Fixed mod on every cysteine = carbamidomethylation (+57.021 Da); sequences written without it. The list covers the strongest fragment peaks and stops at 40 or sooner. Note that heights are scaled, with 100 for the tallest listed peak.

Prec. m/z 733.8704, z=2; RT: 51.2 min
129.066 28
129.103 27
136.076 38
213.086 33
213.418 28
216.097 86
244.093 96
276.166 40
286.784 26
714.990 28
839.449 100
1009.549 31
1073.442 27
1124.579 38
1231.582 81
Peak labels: {"129.066": "int. AG", "216.097": "a3", "244.093": "b3", "839.449": "y8", "1009.549": "y10", "1124.579": "y11"}
Rank 1: DAGVDGIVLSNHGGR
Confidence in the match: 0.90
Mods: none
Monoisotopic mass: 1465.7274 Da
Observed mass: 1465.726 Da

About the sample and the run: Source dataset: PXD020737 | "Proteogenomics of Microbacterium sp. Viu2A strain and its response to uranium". Sample source (organism): Microbacterium sp. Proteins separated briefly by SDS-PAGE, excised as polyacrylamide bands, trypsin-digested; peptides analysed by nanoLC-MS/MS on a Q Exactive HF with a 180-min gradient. The sample: strain: Viu2A. The digesting enzyme was trypsin. The spectra were recorded on Q Exactive HF.